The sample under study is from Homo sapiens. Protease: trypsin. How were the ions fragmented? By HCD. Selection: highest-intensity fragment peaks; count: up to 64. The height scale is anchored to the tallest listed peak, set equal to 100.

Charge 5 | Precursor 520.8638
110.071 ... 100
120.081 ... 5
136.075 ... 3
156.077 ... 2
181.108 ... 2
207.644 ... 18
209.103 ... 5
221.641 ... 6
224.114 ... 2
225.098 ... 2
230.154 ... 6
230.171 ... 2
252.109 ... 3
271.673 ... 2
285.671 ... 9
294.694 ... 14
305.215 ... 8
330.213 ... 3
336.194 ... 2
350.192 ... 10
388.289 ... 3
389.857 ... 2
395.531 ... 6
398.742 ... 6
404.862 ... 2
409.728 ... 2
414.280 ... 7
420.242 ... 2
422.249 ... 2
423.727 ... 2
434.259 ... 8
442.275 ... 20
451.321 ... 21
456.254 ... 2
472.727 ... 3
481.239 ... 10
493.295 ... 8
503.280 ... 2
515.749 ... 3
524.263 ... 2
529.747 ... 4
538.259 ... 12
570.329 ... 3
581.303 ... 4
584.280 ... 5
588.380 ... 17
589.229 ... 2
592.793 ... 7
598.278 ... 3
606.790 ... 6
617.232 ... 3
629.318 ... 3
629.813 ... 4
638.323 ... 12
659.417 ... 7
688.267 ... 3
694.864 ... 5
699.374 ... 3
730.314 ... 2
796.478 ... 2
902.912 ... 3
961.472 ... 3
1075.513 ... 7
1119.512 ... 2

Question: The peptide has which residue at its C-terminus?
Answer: Lysine, symbol K.

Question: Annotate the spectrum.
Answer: 451.321 (y1), 588.380 (y2), 294.694 (y2²⁺), 659.417 (y3), 330.213 (y3²⁺), 796.478 (y4), 398.742 (y4²⁺), 456.254 (y5²⁺), 581.303 (y7²⁺), 638.323 (y8²⁺), 694.864 (y9²⁺), 442.275 (b1), 221.641 (b1²⁺), 570.329 (b2), 285.671 (b2²⁺), 699.374 (b3), 350.192 (b3²⁺), 423.727 (b4²⁺), 961.472 (b5), 481.239 (b5²⁺), 1075.513 (b6), 538.259 (b6²⁺), 606.790 (b7²⁺), 404.862 (b7³⁺), 902.912 (b12²⁺), 629.318 (y8-H2O²⁺), 629.813 (y8-NH3²⁺), 472.727 (b5-NH3²⁺), 529.747 (b6-NH3²⁺), 598.278 (b7-NH3²⁺), 414.280 (a1), 181.108 (int HA-CO), 209.103 (int HA), 224.114 (int NH-CO), 252.109 (int NH), 110.071 (Imm-H), 120.081 (Imm-F), 136.075 (Imm-Y), 305.215 (intact tag)

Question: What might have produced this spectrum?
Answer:
1. [TMTpro]-HQEFDNHINSYDHAHK[TMTpro] [0.99]

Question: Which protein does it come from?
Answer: Zinc finger protein 804A (ZNF804A, Q7Z570), residues 69 to 84; number of other genes with the same peptide: 2.

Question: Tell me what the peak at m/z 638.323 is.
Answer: The ion y8²⁺ accounts for m/z 638.323: the last 8 residues (NSYDHAHK), charge 2+.

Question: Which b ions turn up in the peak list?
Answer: b1, b2, b3, b4, b5, b6, b7 and b12.